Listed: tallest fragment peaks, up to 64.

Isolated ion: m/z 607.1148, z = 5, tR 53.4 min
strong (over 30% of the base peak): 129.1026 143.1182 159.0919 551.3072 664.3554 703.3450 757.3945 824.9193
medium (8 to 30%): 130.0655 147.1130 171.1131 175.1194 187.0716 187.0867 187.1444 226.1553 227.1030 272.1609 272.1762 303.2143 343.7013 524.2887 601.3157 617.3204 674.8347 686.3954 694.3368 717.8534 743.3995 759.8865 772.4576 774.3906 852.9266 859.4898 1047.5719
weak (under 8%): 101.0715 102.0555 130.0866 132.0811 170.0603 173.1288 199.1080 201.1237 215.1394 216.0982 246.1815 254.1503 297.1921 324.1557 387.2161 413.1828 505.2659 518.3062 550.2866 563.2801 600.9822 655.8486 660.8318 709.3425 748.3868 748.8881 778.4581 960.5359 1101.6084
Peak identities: 703.3450 = y_14++; 159.0919 = W immonium; 664.3554 = b_12++; 143.1182 = int IG-CO; 757.3945 = b_13++; 551.3072 = b_10++; 129.1026 = y_1-H2O; 772.4576 = y_7; 759.8865 = y_15++; 171.1131 = int IG; 226.1553 = b_2; 617.3204 = y_12++; 227.1030 = int PE; 147.1130 = y_1; 859.4898 = y_8; 852.9266 = y_16++; 674.8347 = y_13++; 1047.5719 = y_10; 187.0716 = int GE; 694.3368 = y_14-H2O++; 524.2887 = y_10++; 297.1921 = b_3; 748.8881 = b_13-NH3++; 960.5359 = y_9; 246.1815 = y_2; 748.3868 = b_13-H2O++; 413.1828 = int PEW; 505.2659 = b_13+++; 199.1080 = int PE-CO; 101.0715 = Q immonium; 324.1557 = int PPE; 130.0866 = y_1-NH3; 1101.6084 = b_10; 173.1288 = y_3++; 778.4581 = b_7; 102.0555 = E immonium
Best hit: PKAPKQQPPEPEWIGDGESTSPSDKVVK
Reliability: 0.99
Modifications: none; Formula: C134H211N35O45; Organism: Homo sapiens; Measured neutral mass: 3030.538 Da

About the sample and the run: Sample origin: Homo sapiens. The sample: strain: K562; material: cytoplasmic fraction; extract: total protein; method: nanoLC-MS/MS Q Exactive Plus, data-dependent. Proteins were proteolysed with trypsin. These are HCD spectra.